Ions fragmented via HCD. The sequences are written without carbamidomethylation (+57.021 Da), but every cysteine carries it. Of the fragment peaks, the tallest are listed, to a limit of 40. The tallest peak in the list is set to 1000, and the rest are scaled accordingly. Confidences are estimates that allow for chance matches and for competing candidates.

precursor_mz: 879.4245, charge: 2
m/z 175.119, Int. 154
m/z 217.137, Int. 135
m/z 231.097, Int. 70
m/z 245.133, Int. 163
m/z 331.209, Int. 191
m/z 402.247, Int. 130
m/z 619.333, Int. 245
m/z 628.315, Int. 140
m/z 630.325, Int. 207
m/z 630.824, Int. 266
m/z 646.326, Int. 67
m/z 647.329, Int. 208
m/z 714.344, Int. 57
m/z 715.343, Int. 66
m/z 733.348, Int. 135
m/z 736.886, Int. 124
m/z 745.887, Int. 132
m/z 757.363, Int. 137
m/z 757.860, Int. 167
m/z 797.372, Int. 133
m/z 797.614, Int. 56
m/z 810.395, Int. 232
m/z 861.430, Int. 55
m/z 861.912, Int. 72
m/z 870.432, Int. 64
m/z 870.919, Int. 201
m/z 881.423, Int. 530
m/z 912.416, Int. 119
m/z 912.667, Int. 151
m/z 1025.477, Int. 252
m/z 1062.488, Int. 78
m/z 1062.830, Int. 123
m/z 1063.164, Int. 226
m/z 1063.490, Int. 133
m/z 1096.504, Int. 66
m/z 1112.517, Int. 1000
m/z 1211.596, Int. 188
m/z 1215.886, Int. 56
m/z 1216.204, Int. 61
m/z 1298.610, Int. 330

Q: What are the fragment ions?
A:
y1: 175.119
a2: 217.137
b2: 245.133
y3: 331.209
y4: 402.247
b6-18: 628.315
b6: 646.326
y6: 647.329
b7-18: 715.343
b7: 733.348
y14^2: 757.363
y14^2 13C: 757.860
y7: 810.395
precursor-17^2: 870.919
y9: 1025.477
y10: 1112.517
y11: 1211.596
y12: 1298.610

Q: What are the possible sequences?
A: MLSQSVSSQYNMAGVR (99%)

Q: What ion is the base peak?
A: m/z 1112.517 represents y10, namely the last 10 residues (SSQYNMAGVR), charge 1+.